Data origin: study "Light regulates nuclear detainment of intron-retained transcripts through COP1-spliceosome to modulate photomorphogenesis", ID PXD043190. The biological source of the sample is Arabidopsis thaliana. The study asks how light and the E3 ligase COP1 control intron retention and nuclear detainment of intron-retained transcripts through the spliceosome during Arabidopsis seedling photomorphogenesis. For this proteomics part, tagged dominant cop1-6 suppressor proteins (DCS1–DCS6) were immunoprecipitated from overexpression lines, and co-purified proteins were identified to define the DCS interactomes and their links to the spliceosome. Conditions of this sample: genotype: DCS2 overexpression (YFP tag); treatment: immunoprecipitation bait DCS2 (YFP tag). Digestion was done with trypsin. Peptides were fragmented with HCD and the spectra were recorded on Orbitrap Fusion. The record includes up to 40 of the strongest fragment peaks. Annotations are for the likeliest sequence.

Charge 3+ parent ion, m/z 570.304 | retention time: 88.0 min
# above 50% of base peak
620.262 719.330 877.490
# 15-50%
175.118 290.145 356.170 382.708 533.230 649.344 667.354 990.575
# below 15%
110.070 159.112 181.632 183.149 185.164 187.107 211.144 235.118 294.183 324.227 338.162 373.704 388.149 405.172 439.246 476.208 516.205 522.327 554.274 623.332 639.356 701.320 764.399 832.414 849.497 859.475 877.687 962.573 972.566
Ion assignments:
| m/z | ion |
|---|---|
| 175.118 | y1 +R |
| 290.145 | y2 +D |
| 405.172 | y3 +D |
| 476.208 | y4 +A |
| 533.230 | y5 +G |
| 620.262 | y6 +S |
| 719.330 | y7 +V |
| 832.414 | y8 +I |
| 356.170 | b3 +AFH |
| 554.274 | b5 +PT |
| 667.354 | b6 +L |
| 382.708 | b7^2 +P |
| 877.490 | b8 +L |
| 439.246 | b8^2 |
| 990.575 | b9 +I |
| 388.149 | y3-NH3 |
| 516.205 | y5-NH3 |
| 701.320 | y7-H2O |
| 338.162 | b3-H2O |
| 649.344 | b6-H2O |
| 373.704 | b7-H2O^2 |
| 859.475 | b8-H2O |
| 972.566 | b9-H2O |
| 639.356 | a6 |
| 849.497 | a8 |
| 962.573 | a9 |
| 159.112 | VS-CO internal |
| 183.149 | LP-CO internal |
| 187.107 | VS internal |
| 211.144 | LP internal |
| 235.118 | HP internal |
| 324.227 | LPL internal |
| 522.327 | PTLPL internal |
| 110.070 | imm H |
Candidate: AFHPTLPLIVSGADDR
Chance of being right: 99%
Mods: none
Share of listed intensity explained: 96%
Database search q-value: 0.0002
Observed mass: 1707.890 Da
Peptide ends: one end was not made by the enzyme
Order not shown by the fragments: A1-H3, P4-T5